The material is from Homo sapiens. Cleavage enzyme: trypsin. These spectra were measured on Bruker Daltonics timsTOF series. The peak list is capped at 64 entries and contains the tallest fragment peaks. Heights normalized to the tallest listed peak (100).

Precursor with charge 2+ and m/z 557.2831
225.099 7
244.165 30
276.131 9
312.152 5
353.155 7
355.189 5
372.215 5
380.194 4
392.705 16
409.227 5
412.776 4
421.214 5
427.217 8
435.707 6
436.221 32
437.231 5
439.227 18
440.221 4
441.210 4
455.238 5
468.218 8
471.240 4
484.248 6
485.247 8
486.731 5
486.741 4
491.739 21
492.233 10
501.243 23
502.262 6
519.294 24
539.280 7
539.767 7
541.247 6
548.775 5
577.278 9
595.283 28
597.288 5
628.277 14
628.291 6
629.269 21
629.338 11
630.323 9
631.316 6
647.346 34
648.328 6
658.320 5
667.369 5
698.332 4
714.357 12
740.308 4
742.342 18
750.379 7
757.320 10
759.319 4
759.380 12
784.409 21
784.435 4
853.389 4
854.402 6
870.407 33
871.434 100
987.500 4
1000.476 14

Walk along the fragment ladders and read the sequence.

Precursor (2+) at m/z 557.2831: neutral mass 1112.552 Da.

y ladder as read from the C-terminus, with water plus a proton (19.018) as the base:
y2 244.165: +225.147 = tentatively K + P, order unknown
y3 372.215: +128.050 = Q
y4 519.294: +147.079 = F
y5 647.346: +128.052 = Q
y6 784.409: +137.063 = H
y7 871.434: +87.025 = S
y8 1000.476: +129.042 = E
Delta mass, final y ion to intact peptide (MH+): 113.08 = L/I

Beginning at a proton (1.007), read the b ions from the N-terminus:
b ion 595.283: +594.276 = a stretch that the mass alone does not identify
b ion 742.342: +147.059 = F
b ion 870.407: +128.065 = Q
The last b ion falls 225.14 short of MH+ minus water, which corresponds to tentatively K + P, order unknown

Reading, N- to C-terminus: LESHQFQ[225.147] (unresolved stretches are given as masses). L is written for L/I.

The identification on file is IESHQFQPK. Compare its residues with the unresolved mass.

225.147: PK, 225.148 by calculation
Total: 1112.561 Da calculated, 1112.552 Da from the precursor.

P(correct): 99%
Peak identities: y2 = 244.17, internal-QF = 276.13, b3-H2O = 312.15, internal-SHQ = 353.16, y3-NH3 = 355.19, y3 = 372.22, y6++ = 392.71, y7-H2O++ = 427.22, b7++ = 435.71, y7++ = 436.22, y8-H2O++ = 491.74, y8-NH3++ = 492.23, internal-QFQP = 501.24, y4-NH3 = 502.26, y4 = 519.29, internal-HQFQ = 541.25, p-NH3++ = 548.78, b5-H2O = 577.28, b5 = 595.28, y5-NH3 = 630.32, y5 = 647.35, a6 = 714.36, b6 = 742.34, y6 = 784.41, b7-NH3 = 853.39, y7-NH3 = 854.40, b7 = 870.41, y7 = 871.43, y8 = 1000.48